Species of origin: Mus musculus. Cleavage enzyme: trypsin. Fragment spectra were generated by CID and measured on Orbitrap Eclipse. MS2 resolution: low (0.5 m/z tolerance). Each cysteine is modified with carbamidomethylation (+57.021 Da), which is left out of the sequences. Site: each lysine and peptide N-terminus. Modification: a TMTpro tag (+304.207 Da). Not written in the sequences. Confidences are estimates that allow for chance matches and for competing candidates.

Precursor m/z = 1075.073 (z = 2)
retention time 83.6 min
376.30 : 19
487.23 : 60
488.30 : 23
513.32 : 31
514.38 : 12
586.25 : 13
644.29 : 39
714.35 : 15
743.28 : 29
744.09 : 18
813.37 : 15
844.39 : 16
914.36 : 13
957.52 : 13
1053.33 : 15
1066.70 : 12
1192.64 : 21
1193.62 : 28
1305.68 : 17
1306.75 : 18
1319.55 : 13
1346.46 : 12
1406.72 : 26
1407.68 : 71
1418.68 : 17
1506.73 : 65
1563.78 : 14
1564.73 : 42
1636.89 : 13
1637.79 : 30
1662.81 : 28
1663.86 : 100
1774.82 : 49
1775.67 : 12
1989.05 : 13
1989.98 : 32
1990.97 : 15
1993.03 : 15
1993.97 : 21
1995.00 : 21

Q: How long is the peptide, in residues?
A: Number of residues: 17.

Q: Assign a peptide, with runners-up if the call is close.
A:
  AHMVTLDYTVQVPGTGR - 99%

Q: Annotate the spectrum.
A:
| m/z | ion |
|---|---|
| 376.30 | b1 |
| 487.23 | y5 |
| 488.30 | y5 13C |
| 513.32 | b2 |
| 514.38 | b2 13C |
| 586.25 | y6 |
| 644.29 | b3 |
| 714.35 | y7 |
| 743.28 | b4 |
| 813.37 | y8 |
| 844.39 | b5 |
| 914.36 | y9 |
| 957.52 | b6 |
| 1192.64 | y11 |
| 1305.68 | y12 |
| 1406.72 | y13 |
| 1418.68 | b10-NH3 |
| 1563.78 | b11 |
| 1636.89 | y15 |
| 1662.81 | b12 |

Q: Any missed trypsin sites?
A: None present.

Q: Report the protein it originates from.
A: Glycine N-methyltransferase (Gnmt, Q9QXF8), residues 214 to 230.

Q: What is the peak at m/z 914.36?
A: That's y9 at m/z 914.36, in other words the last 9 residues (TVQVPGTGR), charge 1+.

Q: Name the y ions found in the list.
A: y5, y6, y7, y8, y9, y11, y12, y13 and y15.